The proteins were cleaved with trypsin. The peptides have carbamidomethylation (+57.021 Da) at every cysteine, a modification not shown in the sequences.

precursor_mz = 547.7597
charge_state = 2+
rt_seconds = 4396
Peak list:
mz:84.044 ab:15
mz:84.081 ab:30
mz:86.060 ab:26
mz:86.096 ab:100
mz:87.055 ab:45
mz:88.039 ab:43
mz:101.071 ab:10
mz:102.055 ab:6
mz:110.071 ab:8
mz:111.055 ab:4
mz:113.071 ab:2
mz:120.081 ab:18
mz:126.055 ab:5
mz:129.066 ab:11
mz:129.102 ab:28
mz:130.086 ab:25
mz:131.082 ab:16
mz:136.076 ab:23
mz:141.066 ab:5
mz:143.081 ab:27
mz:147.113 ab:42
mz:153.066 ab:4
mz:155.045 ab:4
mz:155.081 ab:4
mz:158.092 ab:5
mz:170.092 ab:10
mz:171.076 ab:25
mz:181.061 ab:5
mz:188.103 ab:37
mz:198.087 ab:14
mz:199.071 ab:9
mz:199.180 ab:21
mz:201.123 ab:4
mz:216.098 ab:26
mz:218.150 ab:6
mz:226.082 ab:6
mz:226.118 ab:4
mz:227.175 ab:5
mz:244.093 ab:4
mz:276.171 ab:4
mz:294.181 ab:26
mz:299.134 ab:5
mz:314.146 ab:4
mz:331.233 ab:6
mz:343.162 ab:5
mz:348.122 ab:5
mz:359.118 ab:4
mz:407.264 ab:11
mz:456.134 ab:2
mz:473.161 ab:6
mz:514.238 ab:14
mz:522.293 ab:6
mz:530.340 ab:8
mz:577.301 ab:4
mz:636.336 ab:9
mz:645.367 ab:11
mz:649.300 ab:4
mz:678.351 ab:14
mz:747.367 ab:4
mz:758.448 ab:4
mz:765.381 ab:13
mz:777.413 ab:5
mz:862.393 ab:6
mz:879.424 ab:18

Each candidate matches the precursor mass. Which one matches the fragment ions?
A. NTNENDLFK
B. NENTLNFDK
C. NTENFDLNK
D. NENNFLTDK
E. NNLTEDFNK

A.

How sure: 99%
Fragment ions: Imm-E-H2O 84.04 | Imm-K-NH3 84.08 | Imm-L/I 86.10 | a1 87.06 | Imm-D 88.04 | Imm-E 102.06 | Imm-F 120.08 | y1-H2O 129.10 | y1-NH3 130.09 | y1 147.11 | a2 188.10 | b2-H2O 198.09 | b2-NH3 199.07 | b2 216.10 | internal-NE-H2O 226.08 | internal-NE 244.09 | y2-H2O 276.17 | y2 294.18 | internal-NDL 343.16 | internal-END 359.12 | y3 407.26 | internal-NEND 473.16 | y4 522.29 | y5 636.34 | y6-H2O 747.37 | y6 765.38 | y7-NH3 862.39 | y7 879.42